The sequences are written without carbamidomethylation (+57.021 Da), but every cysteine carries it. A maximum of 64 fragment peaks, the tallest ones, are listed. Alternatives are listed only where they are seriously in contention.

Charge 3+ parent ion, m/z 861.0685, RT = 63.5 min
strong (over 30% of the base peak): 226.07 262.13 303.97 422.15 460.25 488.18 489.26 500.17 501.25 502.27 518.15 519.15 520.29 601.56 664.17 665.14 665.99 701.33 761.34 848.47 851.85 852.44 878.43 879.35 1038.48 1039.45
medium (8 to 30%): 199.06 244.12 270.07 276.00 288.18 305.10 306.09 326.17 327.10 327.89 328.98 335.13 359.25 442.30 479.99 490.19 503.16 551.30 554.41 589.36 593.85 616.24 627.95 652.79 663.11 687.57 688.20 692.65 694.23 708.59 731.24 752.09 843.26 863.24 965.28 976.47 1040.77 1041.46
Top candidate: DTAATFQSVDGSPQAEQSPLESTSK (99%)
Formula: C107H169N29O45
Intensity explained: 25%
Bonds covered: 11 of 24
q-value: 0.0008
Protein's organism: Mus musculus
Precursor neutral mass: 2580.184 Da
Annotated peaks: 335.13 y3, 422.15 y4, 551.30 y5, 664.17 y6, 761.34 y7, 848.47 y8, 976.47 y9, 652.79 y12++, 701.33 y13++, 288.18 b3, 460.25 b5, 199.06 b2-H2O, 270.07 b3-H2O, 694.23 b14-H2O++

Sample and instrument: Species sampled: Mus musculus. Digestion: trypsin. Instrument: Orbitrap Eclipse (fragmentation by HCD). Expect fragment mass errors of up to 0.5 m/z.